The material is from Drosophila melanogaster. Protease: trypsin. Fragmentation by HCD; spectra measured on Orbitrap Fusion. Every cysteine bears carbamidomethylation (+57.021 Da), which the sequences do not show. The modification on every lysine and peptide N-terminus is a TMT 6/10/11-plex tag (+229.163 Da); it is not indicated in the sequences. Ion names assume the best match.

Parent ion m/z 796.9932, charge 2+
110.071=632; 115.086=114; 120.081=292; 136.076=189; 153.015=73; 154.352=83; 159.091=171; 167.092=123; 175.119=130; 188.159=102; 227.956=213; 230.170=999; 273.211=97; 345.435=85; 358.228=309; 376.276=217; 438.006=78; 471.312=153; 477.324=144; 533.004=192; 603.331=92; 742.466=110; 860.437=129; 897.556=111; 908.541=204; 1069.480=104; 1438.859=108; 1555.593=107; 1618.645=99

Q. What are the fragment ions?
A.
| m/z | ion |
|---|---|
| 120.081 | imm F |
| 230.170 | tag ion |
| 358.228 | b1 |
| 376.276 | y1 |
| 471.312 | b2 |
| 477.324 | y2 |
| 742.466 | b5 |
| 908.541 | y6 |

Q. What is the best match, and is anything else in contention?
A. QLTLGFNLTK (99%)

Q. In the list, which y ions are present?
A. y1, y2 and y6.